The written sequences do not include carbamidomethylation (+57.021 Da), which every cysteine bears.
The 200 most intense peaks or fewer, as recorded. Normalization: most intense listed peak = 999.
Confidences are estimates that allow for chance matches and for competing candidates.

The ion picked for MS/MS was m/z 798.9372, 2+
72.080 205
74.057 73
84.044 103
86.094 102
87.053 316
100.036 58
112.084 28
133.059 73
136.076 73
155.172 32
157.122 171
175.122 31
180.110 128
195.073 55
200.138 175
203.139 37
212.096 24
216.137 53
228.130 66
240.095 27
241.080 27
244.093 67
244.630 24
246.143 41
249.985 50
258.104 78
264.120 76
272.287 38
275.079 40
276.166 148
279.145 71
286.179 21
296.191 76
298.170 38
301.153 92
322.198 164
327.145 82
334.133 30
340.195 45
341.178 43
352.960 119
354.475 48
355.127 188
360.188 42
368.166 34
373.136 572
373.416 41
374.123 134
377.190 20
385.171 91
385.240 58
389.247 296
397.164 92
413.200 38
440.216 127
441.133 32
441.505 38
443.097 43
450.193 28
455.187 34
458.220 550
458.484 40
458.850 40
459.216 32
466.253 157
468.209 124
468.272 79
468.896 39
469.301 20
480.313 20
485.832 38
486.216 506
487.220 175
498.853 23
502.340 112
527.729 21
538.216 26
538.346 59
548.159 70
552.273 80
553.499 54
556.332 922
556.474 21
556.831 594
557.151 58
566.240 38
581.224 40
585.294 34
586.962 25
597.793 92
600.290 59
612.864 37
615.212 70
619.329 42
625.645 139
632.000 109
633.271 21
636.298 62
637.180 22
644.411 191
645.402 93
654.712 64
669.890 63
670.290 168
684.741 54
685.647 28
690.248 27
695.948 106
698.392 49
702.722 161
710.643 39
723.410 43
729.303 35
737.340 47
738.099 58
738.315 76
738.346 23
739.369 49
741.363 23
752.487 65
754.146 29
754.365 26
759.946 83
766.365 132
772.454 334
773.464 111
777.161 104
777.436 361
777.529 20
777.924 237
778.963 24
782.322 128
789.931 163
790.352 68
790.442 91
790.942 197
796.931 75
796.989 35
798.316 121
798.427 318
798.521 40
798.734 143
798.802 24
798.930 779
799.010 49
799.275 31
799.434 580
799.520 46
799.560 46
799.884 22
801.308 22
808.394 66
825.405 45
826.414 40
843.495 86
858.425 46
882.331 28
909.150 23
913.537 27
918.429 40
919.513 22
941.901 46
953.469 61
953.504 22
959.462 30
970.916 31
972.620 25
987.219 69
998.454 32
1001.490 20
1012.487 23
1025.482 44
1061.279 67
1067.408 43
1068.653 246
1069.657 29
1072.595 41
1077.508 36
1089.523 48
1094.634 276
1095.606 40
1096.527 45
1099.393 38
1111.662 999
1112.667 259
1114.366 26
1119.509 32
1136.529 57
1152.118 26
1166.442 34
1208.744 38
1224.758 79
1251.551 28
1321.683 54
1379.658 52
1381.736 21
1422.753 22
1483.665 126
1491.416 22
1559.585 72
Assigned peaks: 175.12: y1 | 276.17: y2 | 389.25: y3 | 502.34: y4 | 644.41: y6 | 772.45: y7 | 843.50: y8 | 1111.66: y10 | 556.33: y10²⁺ | 1224.76: y11 | 612.86: y11²⁺ | 669.89: y12²⁺ | 373.14: b3 | 486.22: b4 | 754.37: b6 | 825.41: b7 | 413.20: b7²⁺ | 953.47: b8 | 1321.68: b12 | 1422.75: b13 | 1094.63: y10-NH3 | 241.08: b2-H2O | 355.13: b3-H2O | 468.21: b4-H2O | 566.24: b5-NH3 | 737.34: b6-NH3 | 808.39: b7-NH3 | 458.22: a4 | 789.93: precursor-H2O²⁺ | 340.20: int PK(carb)A | 84.04: imm E-H2O | 86.09: imm L/I | 487.22: b4 iso1 | 556.83: y10²⁺ iso1 | 738.35: b6-NH3 iso1 | 773.46: y7 iso1 | 826.41: b7 iso1 | 1112.67: y10 iso1
Call: EENIPK(carb)AQAALLTR
How sure: highly likely
Modified residues: carbamylation on K6
Elemental formula: C68H117N21O23
Bond coverage: 10 of 13
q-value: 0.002
Residues the ladder does not order: P5-K6

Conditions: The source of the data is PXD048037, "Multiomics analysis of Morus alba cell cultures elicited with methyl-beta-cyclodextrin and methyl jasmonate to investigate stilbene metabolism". The sample originates from Morus alba. Conditions of this sample: material: suspension culture cells; extract: total protein, phenol extraction, tryptic digest. Peptides were generated by digestion with trypsin. Data were collected with CID fragmentation on 6550 iFunnel Q-TOF LC/MS.